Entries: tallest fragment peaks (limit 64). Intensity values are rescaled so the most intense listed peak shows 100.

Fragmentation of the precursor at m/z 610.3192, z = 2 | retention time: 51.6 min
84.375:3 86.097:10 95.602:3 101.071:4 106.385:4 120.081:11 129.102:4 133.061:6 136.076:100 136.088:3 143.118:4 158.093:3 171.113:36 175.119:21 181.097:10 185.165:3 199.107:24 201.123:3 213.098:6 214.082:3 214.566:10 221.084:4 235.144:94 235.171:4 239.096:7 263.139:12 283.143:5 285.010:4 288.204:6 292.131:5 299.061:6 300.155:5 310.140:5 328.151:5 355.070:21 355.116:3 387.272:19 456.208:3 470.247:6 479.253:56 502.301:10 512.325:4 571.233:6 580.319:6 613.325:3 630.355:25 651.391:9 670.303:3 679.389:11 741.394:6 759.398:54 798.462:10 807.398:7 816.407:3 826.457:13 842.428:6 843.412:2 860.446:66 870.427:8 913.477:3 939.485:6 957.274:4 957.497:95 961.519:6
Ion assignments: 175.119 y1; 288.204 y2; 387.272 y3; 502.301 y4; 630.355 y5; 759.398 y6; 860.446 y7; 957.497 y8; 479.253 y8^2+; 263.139 b2; 158.093 y1-17; 613.325 y5-17; 741.394 y6-18; 842.428 y7-18; 843.412 y7-17; 939.485 y8-18; 470.247 y8-18^2+; 235.144 a2; 171.113 internal-PT-28; 181.097 internal-PT-18; 199.107 internal-PT; 310.140 internal-PTE-18; 328.151 internal-PTE; 456.208 internal-PTEQ; 571.233 internal-PTEQD; 670.303 internal-PTEQDV; 86.097 L/I immonium; 101.071 Q immonium; 136.076 Y immonium
Peptide: YVPTEQDVLR, 0.99
Modified residues: none
Theoretical neutral mass: 1218.6245 Da
Matched intensity: 77%
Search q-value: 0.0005
Termini: one end was not made by the enzyme

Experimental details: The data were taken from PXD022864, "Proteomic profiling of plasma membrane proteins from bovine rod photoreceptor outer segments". Organisms in this study: Bos taurus and Mus musculus. Sample conditions: material: retina serial section; section number: 1. Peptides were generated by digestion with trypsin. The peptide ions were fragmented by HCD; the mass spectrometer was Q Exactive HF.